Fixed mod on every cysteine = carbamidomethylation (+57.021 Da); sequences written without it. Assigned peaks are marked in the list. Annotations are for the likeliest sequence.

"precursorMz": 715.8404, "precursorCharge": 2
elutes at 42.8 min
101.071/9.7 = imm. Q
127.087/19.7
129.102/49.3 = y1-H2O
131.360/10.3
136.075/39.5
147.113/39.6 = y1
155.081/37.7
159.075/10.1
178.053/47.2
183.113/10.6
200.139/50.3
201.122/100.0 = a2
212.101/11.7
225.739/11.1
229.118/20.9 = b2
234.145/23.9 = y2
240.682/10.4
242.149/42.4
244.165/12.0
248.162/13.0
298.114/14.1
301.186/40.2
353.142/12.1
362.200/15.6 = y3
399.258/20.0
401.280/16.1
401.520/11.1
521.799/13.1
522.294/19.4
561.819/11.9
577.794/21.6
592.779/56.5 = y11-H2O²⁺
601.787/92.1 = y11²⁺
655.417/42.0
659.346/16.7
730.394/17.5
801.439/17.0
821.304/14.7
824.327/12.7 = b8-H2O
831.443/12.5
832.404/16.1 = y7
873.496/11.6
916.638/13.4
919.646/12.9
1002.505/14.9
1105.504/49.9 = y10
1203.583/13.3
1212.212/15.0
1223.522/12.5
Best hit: DLPGTDENNLQSK - 99%
Chemical formula: C58H95N17O25
Theoretical neutral mass: 1429.6685 Da
Precursor mass error: -1.6 ppm
Intensity explained: 40%
Protein's organism: Saccharomyces cerevisiae
Neutral mass: 1429.666 Da
Residues the ladder does not order: D1-L2, G4-D6, E7-L10

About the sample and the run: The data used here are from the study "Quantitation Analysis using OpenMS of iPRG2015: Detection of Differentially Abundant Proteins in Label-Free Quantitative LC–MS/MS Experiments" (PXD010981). The origin of the sample is Saccharomyces cerevisiae. Conditions of this sample: strain: S288c (ATCC 204508); material: tryptic digest of whole cells with spiked-in protein digests; spike-in mixture: sample 1. Protein cleavage by trypsin. Setup: Q Exactive, HCD.